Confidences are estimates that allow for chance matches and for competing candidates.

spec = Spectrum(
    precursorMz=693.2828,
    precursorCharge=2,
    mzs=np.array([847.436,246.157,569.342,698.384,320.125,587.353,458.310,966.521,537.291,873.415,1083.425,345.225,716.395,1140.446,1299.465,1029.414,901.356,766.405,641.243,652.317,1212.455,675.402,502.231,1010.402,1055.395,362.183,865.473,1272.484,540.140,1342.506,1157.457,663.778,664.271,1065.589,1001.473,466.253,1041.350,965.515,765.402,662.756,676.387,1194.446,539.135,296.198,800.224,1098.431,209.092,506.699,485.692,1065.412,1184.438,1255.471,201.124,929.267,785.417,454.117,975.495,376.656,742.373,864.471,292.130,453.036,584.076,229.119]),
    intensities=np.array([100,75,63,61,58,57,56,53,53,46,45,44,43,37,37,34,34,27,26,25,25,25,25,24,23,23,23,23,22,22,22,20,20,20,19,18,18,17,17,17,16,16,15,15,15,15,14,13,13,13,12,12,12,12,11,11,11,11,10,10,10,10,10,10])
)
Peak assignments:
201.124	a2
229.119	b2
246.157	y2
345.225	y3
458.310	y4
539.135	b4
569.342	y5-H2O
587.353	y5
698.384	y6-H2O
716.395	y6
847.436	y7
975.495	y8
1041.350	b8
1157.457	y9
1272.484	y10
Suggested sequence: LDEQMEELVAR, carrying an iron(III) ion in place of three protons (+52.911 Da) at an undetermined site (90%)
Source protein: Acetyl-CoA carboxylase (ACC1, Q00955); Measured neutral mass: 1384.551 Da

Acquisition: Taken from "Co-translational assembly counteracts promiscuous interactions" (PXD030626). Source organism: Saccharomyces cerevisiae. Conditions of this sample: material: affinity pull-down eluate. Digestion enzyme: trypsin. The instrument was Orbitrap Fusion Lumos. Fragment peaks have been charge-reduced to 1+ wherever their charge could be determined.